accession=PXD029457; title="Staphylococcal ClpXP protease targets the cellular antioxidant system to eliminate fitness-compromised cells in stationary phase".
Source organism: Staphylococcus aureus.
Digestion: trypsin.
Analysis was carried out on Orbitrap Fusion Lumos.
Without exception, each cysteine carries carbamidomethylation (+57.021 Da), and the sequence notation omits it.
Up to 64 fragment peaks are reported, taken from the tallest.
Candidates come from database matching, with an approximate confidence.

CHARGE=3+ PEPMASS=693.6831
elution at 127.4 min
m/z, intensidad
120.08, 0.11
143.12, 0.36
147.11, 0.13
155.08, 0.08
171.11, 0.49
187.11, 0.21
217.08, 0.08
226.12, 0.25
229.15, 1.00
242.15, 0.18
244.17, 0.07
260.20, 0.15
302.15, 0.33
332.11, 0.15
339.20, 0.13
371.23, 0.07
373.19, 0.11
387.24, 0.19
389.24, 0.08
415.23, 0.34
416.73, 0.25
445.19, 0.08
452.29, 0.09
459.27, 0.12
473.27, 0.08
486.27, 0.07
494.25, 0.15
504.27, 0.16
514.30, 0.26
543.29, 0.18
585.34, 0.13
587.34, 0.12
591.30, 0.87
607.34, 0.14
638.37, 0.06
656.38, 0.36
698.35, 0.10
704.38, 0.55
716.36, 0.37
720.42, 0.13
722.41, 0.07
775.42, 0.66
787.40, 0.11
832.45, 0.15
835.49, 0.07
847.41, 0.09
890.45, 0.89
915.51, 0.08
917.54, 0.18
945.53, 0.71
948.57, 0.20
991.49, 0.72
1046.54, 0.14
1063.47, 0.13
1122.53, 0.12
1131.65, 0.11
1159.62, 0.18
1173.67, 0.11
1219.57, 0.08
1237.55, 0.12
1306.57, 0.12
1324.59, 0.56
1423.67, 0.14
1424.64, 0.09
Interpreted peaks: y1 +K at 147.11; y2 +L at 260.20; y3 +E at 389.24; y4 +D at 504.27; y5 +S at 591.30; y6 +L at 704.38; y7 +A at 775.42; y8 +D at 890.45; y9 +T at 991.49; y10 +M at 1122.53; y11 +D at 1237.55; y12 +S at 1324.59; y13 +V at 1423.67; b2 +AV at 171.11; b3 +A at 242.15; b4 +P at 339.20; b6 +GF at 543.29; b7 +I at 656.38; y3-H2O at 371.23; y12-H2O at 1306.57; b7-H2O at 638.37; a2 at 143.12; PG internal at 155.08; VS internal at 187.11; TD internal at 217.08; APG internal at 226.12; PGF internal at 302.15; SDE internal at 332.11; APGF internal at 373.19; PGFI internal at 415.23; LSDE internal at 445.19; PGFIV internal at 514.30; imm(F) at 120.08
Top hit: AVAPGFIVSDMTDALSDELK, 99%
Mods: none
Chemical formula: C91H147N21O32S
Calculated mass: 2078.0242 Da
Matched intensity: 62%
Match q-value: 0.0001
Protein: 3-oxoacyl-[acyl-carrier-protein] reductase FabG (fabG, P0A0H9)
Protein's organism: Staphylococcus aureus
Observed mass: 2078.027 Da
Termini: one end was not made by the enzyme
Residues the ladder does not order: A1-V2, G5-F6